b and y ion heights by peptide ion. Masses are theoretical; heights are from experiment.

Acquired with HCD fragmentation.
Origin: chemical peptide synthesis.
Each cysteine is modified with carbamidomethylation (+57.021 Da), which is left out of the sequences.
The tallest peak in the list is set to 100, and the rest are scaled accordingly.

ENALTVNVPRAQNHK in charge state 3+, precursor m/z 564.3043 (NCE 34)
147.113	8	y1
244.093	19	b2
284.172	6	y2
315.130	14	b3
398.215	3	y3
425.736	9	y7 2+
475.270	5	y8 2+
532.291	24	y9 2+
581.826	35	y10 2+
597.310	1	y5
632.349	100	y11 2+
688.891	29	y12 2+
724.410	19	y13 2+
753.411	1	y6
772.900	1	b14 2+
781.432	3	y14 2+
850.464	19	y7
949.533	3	y8
1063.576	8	y9
1162.644	1	y10

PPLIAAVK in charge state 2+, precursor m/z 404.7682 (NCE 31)
147.113	86	y1
356.242	100	y7 2+
388.255	16	y4
421.281	19	b4
492.318	28	b5
501.340	35	y5
563.355	69	b6
614.424	28	y6
662.424	11	b7
711.476	94	y7

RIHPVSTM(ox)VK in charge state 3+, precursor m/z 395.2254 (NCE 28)
147.113	27	y1
204.129	13	b3 2+
246.181	5	y2
252.656	13	b4 2+
270.192	8	b2
302.190	14	b5 2+
345.706	8	b6 2+
389.212	40	y7 2+
393.217	4	y3
396.230	8	b7 2+
407.251	100	b3
469.747	8	b8 2+
581.296	54	y5
603.373	4	b5
680.365	18	y6
777.417	5	y7